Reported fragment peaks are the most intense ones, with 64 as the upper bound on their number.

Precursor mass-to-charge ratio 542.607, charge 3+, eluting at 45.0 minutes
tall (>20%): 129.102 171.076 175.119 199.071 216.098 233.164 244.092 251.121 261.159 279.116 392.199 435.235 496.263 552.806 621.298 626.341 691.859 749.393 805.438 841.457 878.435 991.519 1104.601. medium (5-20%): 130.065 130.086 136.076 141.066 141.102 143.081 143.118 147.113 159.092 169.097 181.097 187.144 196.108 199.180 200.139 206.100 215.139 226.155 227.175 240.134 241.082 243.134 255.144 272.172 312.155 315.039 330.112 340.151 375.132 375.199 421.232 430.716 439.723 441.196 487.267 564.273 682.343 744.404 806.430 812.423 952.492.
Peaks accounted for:
| m/z | ion |
|---|---|
| 175.119 | y(1) +R |
| 272.172 | y(2) +P |
| 435.235 | y(3) +Y |
| 564.273 | y(4) +E |
| 621.298 | y(5) +G |
| 749.393 | y(6) +K |
| 375.199 | y(6)++ |
| 878.435 | y(7) +E |
| 439.723 | y(7)++ |
| 991.519 | y(8) +L |
| 496.263 | y(8)++ |
| 1104.601 | y(9) +I |
| 552.806 | y(9)++ |
| 626.341 | y(10)++ +F |
| 691.859 | y(11)++ +M |
| 244.092 | b(2) +[Carbamidomethyl]-GE |
| 375.132 | b(3) +M |
| 255.144 | y(2)-NH3 |
| 430.716 | y(7)-H2O++ |
| 216.098 | a(2) |
| 199.180 | int. IL-CO |
| 215.139 | int. LE-CO |
| 227.175 | int. IL |
| 233.164 | int. FI-CO |
| 243.134 | int. LE |
| 251.121 | int. MF-CO |
| 261.159 | int. FI |
| 279.116 | int. MF |
| 392.199 | int. MFI |
| 136.076 | immonium Y |
Matches:
1) [Carbamidomethyl]-GEMFILEKGEYPR (toss-up, 45%)
2) GE[Carbamidomethyl]MFILEKGEYPR (long shot, 25%)
3) anything else (long shot, 30%)

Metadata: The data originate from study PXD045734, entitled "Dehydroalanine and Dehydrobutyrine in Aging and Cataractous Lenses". Sample from Homo sapiens. Digestion: trypsin. Setup: Q Exactive, HCD.